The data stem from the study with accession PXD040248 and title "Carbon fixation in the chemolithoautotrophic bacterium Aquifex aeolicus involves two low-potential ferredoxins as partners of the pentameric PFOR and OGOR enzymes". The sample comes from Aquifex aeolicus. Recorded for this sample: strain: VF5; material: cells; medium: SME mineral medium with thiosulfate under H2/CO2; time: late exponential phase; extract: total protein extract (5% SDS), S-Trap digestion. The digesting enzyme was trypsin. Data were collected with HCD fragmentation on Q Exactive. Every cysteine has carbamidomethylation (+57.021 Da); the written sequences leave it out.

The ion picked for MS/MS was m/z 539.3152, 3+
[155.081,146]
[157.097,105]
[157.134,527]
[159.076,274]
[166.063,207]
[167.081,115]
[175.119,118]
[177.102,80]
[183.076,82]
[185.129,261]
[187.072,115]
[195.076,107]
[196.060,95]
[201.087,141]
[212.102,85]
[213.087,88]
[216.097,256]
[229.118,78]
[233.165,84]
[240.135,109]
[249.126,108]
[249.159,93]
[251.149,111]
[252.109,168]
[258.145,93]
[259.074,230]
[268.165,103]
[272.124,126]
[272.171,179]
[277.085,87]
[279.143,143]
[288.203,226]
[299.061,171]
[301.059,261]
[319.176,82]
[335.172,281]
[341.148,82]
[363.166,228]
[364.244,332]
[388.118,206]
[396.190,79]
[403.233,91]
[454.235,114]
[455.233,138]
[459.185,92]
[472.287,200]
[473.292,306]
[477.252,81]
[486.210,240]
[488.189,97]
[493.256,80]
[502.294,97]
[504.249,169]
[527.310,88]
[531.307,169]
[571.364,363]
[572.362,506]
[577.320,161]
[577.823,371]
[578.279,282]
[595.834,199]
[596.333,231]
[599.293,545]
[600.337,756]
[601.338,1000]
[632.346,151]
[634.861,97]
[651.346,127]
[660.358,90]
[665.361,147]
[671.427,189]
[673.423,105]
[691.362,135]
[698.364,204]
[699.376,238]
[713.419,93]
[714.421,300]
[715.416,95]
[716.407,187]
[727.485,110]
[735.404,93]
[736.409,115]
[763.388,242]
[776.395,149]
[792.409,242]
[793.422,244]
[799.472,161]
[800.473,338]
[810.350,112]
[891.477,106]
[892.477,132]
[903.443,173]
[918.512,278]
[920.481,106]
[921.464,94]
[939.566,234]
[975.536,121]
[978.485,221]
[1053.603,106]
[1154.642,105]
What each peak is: 157.134 a2; 364.244 y6^2; 185.129 b2; 939.566 y8; 596.333 y10^2+i; 595.834 y10^2; 716.407 y12^2; 651.346 y11-NH3^2; 727.485 y6; 1053.603 y9; 527.310 y9^2; 493.256 b9-NH3^2
Likeliest peptide: ALLQHNPDLRPTLK [highly likely]
Chemical formula: C72H122N22O20
Calculated mass: 1614.9206 Da
Precursor mass error: +2.0 ppm
Matched intensity: 13%
Backbone bonds with an ion: 5 of 13
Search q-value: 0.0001
Order not fixed by the main ion series: A1-L2, L3-Q4, P7-D8, L9-K14
Another precursor seems to contribute: HAGGYLVQTLGGTSEK (3+), giving 486.210 b5; 578.279 y6; 599.293 b6; 691.362 y7; 698.364 b7; 792.409 y8